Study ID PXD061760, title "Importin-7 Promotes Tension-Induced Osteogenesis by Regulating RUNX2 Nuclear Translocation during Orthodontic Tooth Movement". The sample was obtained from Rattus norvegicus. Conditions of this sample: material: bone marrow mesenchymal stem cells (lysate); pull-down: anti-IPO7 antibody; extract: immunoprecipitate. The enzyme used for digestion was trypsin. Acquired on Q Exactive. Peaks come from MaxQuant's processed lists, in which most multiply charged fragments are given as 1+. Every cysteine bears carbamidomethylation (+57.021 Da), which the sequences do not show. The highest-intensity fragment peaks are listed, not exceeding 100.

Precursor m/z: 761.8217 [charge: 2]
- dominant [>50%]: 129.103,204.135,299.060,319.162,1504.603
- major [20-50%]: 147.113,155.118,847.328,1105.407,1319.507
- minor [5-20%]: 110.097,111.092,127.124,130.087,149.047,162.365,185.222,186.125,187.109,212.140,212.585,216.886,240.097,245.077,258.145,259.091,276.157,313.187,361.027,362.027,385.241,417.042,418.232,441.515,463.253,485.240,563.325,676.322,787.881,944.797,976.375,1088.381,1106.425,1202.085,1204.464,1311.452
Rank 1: (+26.02)-KGTGDCSDEEVDGK
Estimated probability: 75%
Assignments:
y2+: 204.135
y3+: 319.162
y1-H2O+: 129.103
b12+: 1319.507
y1+: 147.113
b1+: 155.118
b8+: 847.328
b10+: 1105.407
y4+: 418.232
y2-H2O+: 186.125
y1-NH3+: 130.087
b5+: 485.240
b9+: 976.375
b10-NH3+: 1088.381
y2-NH3+: 187.109
int DE: 245.077
a1+: 127.124
y6+: 676.322
b2+: 212.140
int EE: 259.091
b3+: 313.187